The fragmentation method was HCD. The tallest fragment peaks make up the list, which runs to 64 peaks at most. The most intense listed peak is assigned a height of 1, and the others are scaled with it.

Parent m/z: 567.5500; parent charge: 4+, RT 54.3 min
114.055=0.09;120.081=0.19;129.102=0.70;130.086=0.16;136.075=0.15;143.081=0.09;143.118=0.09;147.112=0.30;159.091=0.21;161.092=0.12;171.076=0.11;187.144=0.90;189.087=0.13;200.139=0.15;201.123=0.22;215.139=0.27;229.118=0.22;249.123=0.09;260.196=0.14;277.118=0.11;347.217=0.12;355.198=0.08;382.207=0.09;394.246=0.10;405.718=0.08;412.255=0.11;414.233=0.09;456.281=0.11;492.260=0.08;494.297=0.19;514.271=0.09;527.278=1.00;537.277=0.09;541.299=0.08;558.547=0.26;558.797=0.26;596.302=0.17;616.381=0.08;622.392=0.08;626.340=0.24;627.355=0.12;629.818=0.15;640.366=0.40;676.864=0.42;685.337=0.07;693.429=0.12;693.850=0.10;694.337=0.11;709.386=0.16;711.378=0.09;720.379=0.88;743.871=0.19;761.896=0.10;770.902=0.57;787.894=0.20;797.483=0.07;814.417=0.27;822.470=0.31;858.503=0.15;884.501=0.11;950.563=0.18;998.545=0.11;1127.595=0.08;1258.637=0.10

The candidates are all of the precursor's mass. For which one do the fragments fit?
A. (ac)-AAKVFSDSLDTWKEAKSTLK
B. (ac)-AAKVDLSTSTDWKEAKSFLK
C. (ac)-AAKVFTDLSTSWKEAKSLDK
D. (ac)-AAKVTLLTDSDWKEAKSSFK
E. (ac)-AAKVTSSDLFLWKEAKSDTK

Choose B, (ac)-AAKVDLSTSTDWKEAKSFLK.

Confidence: 99%
Identified fragments:
* 527.278 = b5
* 720.379 = y12^2+
* 129.102 = y1-H2O
* 770.902 = y13^2+
* 676.864 = y11^2+
* 640.366 = b6
* 822.470 = y7
* 147.112 = y1
* 814.417 = y14^2+
* 626.340 = y10^2+
* 201.123 = int. LS
* 229.118 = int. DL
* 159.091 = Imm-W
* 787.894 = b14^2+
* 120.081 = Imm-F
* 494.297 = y4
* 950.563 = y8
* 130.086 = y1-NH3
* 709.386 = b7-H2O
* 200.139 = int. AK
* 260.196 = y2
* 189.087 = int. ST
* 693.429 = y6
* 161.092 = int. ST-CO
* 347.217 = y6^2+
* 456.281 = int. KVDL
* 412.255 = b4
* 171.076 = int. ST-H2O
* 761.896 = y13-H2O^2+
* 394.246 = b4-H2O
* 114.055 = b1
* 414.233 = int. AKVD
* 514.271 = y13^3+
* 711.378 = y12-H2O^2+
* 355.198 = b7-H2O^2+
* 405.718 = b8-H2O^2+
* 622.392 = y5